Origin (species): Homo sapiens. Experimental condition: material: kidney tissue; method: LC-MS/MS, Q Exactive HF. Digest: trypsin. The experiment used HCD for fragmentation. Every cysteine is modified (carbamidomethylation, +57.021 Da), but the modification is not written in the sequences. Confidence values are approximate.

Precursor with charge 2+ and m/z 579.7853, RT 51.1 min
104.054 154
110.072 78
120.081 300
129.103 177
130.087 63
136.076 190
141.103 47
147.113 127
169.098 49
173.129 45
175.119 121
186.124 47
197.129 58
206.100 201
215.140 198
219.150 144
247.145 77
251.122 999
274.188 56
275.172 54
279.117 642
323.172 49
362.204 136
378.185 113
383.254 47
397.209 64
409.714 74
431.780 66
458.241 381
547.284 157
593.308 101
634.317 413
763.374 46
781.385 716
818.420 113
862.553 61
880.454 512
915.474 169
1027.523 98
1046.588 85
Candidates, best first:
1. MFVFSGQSGAK | confident
Monoisotopic mass: 1157.5539 Da; Precursor error: +1.8 ppm; Matched intensity: 68%; Backbone bonds with an ion: 8 of 10; Protein: Leucine-zipper-like transcriptional regulator 1 (LZTR1, Q8N653); Species: Homo sapiens; Order not fixed by the main ion series: G6-Q7, G9-A10
Marked peaks: 104.054 is imm(M), 120.081 is imm(F), 129.103 is y1-18, 130.087 is y1-17, 147.113 is y1, 219.150 is internal FV-28, 247.145 is internal FV, 251.122 is a2, 275.172 is y3, 279.117 is b2, 362.204 is y4, 378.185 is b3, 547.284 is y6, 634.317 is y7, 763.374 is y8-18, 781.385 is y8, 880.454 is y9, 1027.523 is y10